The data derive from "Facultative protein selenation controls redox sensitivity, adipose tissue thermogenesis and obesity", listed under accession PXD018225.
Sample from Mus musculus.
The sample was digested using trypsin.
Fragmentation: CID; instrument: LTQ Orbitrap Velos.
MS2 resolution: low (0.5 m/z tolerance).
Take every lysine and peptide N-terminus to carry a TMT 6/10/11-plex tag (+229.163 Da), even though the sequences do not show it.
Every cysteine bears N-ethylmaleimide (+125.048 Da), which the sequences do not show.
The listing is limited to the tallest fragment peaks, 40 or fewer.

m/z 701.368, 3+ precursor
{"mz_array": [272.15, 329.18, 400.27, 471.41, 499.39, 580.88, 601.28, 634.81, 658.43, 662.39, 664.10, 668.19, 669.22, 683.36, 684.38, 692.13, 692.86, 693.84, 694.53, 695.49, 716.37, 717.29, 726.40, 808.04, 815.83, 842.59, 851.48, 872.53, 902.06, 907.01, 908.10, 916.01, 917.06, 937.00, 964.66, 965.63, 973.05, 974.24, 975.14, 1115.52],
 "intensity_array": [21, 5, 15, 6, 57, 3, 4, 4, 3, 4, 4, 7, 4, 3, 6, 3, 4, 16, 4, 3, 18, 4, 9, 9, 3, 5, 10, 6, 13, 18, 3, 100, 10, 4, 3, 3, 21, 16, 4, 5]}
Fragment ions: y2 272.15, y9^2 693.84, y11^2 815.83, y12^2 872.53, b3 601.28, b4 716.37, b6^2 580.88, b7^2 662.39, b8^2 726.40, b9^2 808.04, b10^2 851.48, b11^2 916.01, b12^2 964.66, b10-18^2 842.59, b11-18^2 907.01, b4 13C 717.29
Hits:
- ELEDSKYQYSEPR - 99%
Modifications: only the fixed ones | Formula: C87[13C]8H146N20[15N]2O31 | Monoisotopic mass: 2101.0733 Da | Share of listed intensity explained: 53% | Backbone bonds with an ion: 11 of 12 | Stretches of unproven order: S5-K6